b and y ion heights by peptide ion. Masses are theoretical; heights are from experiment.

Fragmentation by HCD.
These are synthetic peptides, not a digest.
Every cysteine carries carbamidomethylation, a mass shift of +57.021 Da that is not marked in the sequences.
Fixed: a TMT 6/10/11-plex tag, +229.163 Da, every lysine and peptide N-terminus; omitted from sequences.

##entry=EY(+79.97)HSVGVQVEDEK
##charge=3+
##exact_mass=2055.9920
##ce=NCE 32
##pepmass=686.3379
370.154   15 b3^2
376.276   34 y1
413.670   33 b4^2
463.205   24 b5^2
488.761   3 y6^2
491.715   89 b6^2
505.318   28 y2
541.250   44 b7^2
602.242   3 b2
605.279   100 b8^2
620.345   43 y3
654.813   26 b9^2
719.334   12 b10^2
739.301   9 b3
749.388   66 y4
776.848   7 b11^2
826.333   7 b4
848.456   47 y5
925.402   7 b5
976.515   21 y6
982.423   10 b6
1075.583   3 y7
1081.492   12 b7
1132.605   11 y8

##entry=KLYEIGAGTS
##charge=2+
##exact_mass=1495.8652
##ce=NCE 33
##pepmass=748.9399
106.050   2 y1
207.098   10 y2
264.119   3 y3
392.178   5 y5
505.262   7 y6
553.355   55 b5^2
581.865   100 b6^2
587.428   12 b1
617.384   93 b7^2
645.895   93 b8^2
696.419   64 b9^2
700.512   7 b2
863.576   7 b3
992.618   26 b4
1105.702   13 b5
1162.724   8 b6
1233.761   6 b7
1290.782   6 b8

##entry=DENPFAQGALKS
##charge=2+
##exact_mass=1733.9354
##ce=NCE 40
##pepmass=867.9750
345.197   92 b1
463.308   42 y2
474.240   74 b2
574.337   1 y9^2
576.392   25 y3
588.283   100 b3
647.429   12 y4
685.335   26 b4
704.450   40 y5
903.441   16 b6
903.546   8 y7
1031.500   11 b7
1050.615   5 y8
1088.521   9 b8
1147.667   16 y9
1159.558   10 b9
1261.710   2 y10
1272.642   4 b10
1390.753   1 y11

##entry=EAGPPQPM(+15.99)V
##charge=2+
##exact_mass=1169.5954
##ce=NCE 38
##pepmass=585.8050
265.122   26 y2
359.213   19 b1
362.174   100 y3
430.250   21 b2
487.271   77 b3
584.324   23 b4
681.377   5 b5
809.435   64 b6

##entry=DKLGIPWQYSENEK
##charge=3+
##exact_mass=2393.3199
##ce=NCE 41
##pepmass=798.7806
345.197   15 b1
351.731   11 b2^2
376.276   33 y1
408.273   14 b3^2
436.784   100 b4^2
493.326   52 b5^2
505.318   16 y2
541.852   12 b6^2
619.361   24 y3
634.892   7 b7^2
698.921   7 b8^2
702.455   15 b2
748.404   12 y4
815.539   14 b3
835.436   29 y5
872.561   53 b4
985.645   22 b5
998.499   21 y6
1082.697   1 b6
1126.558   6 y7
1268.777   1 b7
1312.637   2 y8
1409.690   5 y9

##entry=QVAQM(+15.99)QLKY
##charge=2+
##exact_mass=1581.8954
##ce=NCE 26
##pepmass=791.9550
358.229   42 b1
457.297   47 b2
528.334   25 b3
539.339   29 y2
652.423   15 y3
656.393   21 b4
701.418   100 b8^2
780.482   19 y4
803.428   12 b5
927.517   13 y5
931.487   12 b6
1044.571   18 b7
1055.576   21 y6
1126.613   40 y7
1225.681   32 y8

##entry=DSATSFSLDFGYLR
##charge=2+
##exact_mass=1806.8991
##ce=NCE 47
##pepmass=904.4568
175.119   100 y1
288.203   13 y2
345.197   80 b1
432.229   47 b2
451.266   4 y3
503.266   35 b3
508.288   10 y4
604.314   28 b4
655.356   65 y5
691.346   29 b5
770.383   3 y6
838.414   9 b6
883.467   1 y7
925.446   10 b7
970.499   1 y8
1038.531   2 b8
1117.568   1 y9
1153.557   9 b9
1463.717   1 y13

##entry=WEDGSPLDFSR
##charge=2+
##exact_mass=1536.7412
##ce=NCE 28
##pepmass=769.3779
175.119   14 y1
262.151   4 y2
409.219   100 y3
416.250   16 b1
545.292   17 b2
660.319   72 b3
717.341   7 b4
734.383   7 y6
804.373   25 b5
878.437   76 y8
993.464   13 y9
1014.509   5 b7
1122.506   12 y10
1129.536   56 b8
1276.605   7 b9

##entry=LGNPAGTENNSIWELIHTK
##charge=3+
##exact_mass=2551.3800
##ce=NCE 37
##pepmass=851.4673
307.695   24 y3^2
343.254   17 b1
364.237   7 y4^2
376.276   58 y1
400.276   9 b2
420.779   2 y5^2
477.323   83 y2
485.300   3 y6^2
514.319   53 b3
578.340   9 y7^2
614.382   100 y3
678.398   1 y9^2
682.409   37 b5
727.466   43 y4
739.430   22 b6
971.515   1 y15^2
1020.042   2 y16^2
1038.539   1 b17^2
1083.563   13 b9
1155.672   27 y7
1197.606   11 b10
1268.756   3 y8
1284.638   21 b11
1355.788   3 y9
1397.722   20 b12
1583.802   3 b13
1712.844   4 b14
1825.928   2 b15

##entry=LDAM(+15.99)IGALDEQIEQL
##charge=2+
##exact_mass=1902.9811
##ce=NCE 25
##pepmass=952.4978
132.102   5 y1
260.160   59 y2
343.254   4 b1
389.203   26 y3
458.281   10 b2
502.287   11 y4
529.318   9 b3
630.346   7 y5
676.354   40 b4
759.388   4 y6
789.438   71 b5
846.459   24 b6
874.415   2 y7
917.496   100 b7
987.499   3 y8
1030.580   100 b8
1115.558   3 y10
1145.607   49 b9
1228.642   2 y11
1274.650   42 b10
1402.708   68 b11
1515.793   47 b12
1644.835   31 b13

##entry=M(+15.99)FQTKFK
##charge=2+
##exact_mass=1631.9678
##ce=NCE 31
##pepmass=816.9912
376.276   96 y1
377.206   60 b1
491.328   15 y4^2
523.344   70 y2
524.274   17 b2
555.358   17 y5^2
555.823   11 b5^2
628.892   64 y6^2
652.333   24 b3
753.380   13 b4
880.602   51 y3
981.650   57 y4
1109.708   42 y5
1110.638   33 b5
1256.777   100 y6

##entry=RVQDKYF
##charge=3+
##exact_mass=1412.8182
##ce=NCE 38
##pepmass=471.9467
166.086   25 y1
193.639   18 b1^2
243.174   2 b2^2
307.203   12 b3^2
329.150   19 y2
343.707   2 y3^2
364.716   100 b4^2
386.271   11 b1
485.340   21 b2
543.345   4 b5^2
613.398   4 b3
624.877   2 b6^2
686.407   31 y3
728.425   29 b4
801.434   10 y4
929.493   5 y5
1028.561   3 y6

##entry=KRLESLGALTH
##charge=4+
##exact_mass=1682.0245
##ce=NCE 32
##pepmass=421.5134
156.077   67 y1
248.515   2 b2^3
257.124   9 y2
329.223   5 b4^3
358.234   3 b5^3
370.208   3 y3
395.929   2 b6^3
414.936   14 b7^3
438.615   24 b8^3
476.310   5 b9^3
493.332   4 b4^2
498.267   6 y5
509.992   4 b10^3
536.848   5 b5^2
593.390   4 b6^2
621.900   65 b7^2
657.419   100 b8^2
713.961   16 b9^2

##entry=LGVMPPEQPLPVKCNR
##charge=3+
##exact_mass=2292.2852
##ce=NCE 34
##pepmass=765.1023
175.119   6 y1
289.162   1 y2
343.254   15 b1
400.276   13 b2
403.729   1 y4^2
449.193   3 y3
499.344   44 b3
501.789   23 y6^2
558.331   1 y7^2
606.858   28 y8^2
630.385   100 b4
670.887   11 y9^2
727.437   4 b5
783.935   7 y11^2
806.450   3 y4
832.461   39 y12^2
897.981   6 y13^2
905.519   1 y5
953.533   15 b7
976.026   4 y15^2
1002.572   31 y6
1060.094   2 b15^2
1081.591   10 b8
1115.656   3 y7
1212.708   16 y8
1291.728   1 b10
1340.767   1 y9
1566.862   1 y11
1663.915   1 y12